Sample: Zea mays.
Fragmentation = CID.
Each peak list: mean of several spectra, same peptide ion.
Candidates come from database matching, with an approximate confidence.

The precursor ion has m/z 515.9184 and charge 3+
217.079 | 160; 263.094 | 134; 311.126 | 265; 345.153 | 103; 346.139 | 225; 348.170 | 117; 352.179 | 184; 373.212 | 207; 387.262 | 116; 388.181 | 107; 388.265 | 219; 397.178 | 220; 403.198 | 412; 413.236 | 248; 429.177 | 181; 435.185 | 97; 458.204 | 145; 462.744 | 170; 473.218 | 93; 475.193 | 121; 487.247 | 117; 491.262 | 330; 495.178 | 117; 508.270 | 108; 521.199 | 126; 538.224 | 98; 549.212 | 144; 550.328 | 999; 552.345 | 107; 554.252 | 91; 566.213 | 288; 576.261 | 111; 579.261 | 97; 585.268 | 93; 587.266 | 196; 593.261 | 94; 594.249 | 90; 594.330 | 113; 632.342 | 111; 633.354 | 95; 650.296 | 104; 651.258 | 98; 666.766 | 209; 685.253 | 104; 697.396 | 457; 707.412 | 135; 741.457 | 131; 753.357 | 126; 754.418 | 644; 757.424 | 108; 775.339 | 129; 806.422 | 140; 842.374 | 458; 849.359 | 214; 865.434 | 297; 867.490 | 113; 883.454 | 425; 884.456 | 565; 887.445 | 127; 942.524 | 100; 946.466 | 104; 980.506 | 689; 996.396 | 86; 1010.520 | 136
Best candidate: AFDTMPEGFYVLR - 0.99
Chemical formula: C72H104N16O20S | Matched intensity: 35% | Stretches of unproven order: A1-T4, V11-R13
Fragment matches: y3 = 387.262 | b4 = 435.185 | int FDTM = 495.178 | a5 = 538.224 | y4 = 550.328 | b5 = 566.213 | int PEGFY = 594.249 | y5 = 697.396 | y6 = 754.418 | y7-H2O = 865.434 | y7 = 883.454 | y8 = 980.506 | b9 = 996.396